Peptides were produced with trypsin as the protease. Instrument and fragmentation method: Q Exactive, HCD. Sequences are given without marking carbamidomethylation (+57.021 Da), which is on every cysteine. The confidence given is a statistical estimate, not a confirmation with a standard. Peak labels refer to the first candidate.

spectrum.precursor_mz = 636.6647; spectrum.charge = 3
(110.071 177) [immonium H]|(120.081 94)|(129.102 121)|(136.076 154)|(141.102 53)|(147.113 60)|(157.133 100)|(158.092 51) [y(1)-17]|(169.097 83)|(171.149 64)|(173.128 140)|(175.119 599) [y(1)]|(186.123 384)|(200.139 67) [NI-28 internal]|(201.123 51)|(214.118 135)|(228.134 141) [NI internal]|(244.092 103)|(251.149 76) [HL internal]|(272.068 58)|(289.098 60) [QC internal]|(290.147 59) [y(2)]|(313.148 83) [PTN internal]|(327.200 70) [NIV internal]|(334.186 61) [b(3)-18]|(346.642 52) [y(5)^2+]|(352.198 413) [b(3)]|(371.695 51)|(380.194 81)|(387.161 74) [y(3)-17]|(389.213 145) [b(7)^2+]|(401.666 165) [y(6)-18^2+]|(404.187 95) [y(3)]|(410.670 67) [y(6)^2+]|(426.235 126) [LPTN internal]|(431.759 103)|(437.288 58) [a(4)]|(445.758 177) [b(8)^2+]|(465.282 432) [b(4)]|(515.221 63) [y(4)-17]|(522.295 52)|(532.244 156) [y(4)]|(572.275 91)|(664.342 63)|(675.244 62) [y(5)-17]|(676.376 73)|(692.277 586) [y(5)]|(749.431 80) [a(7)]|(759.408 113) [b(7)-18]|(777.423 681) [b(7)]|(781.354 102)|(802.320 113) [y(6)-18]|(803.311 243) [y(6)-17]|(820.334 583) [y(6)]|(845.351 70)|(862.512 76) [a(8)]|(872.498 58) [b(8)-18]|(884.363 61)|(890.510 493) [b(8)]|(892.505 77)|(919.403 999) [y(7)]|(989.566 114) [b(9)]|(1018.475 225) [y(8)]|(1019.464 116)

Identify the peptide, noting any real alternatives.
ITHLPTNIVVQCQNDR - very high

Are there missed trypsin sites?
No missed sites.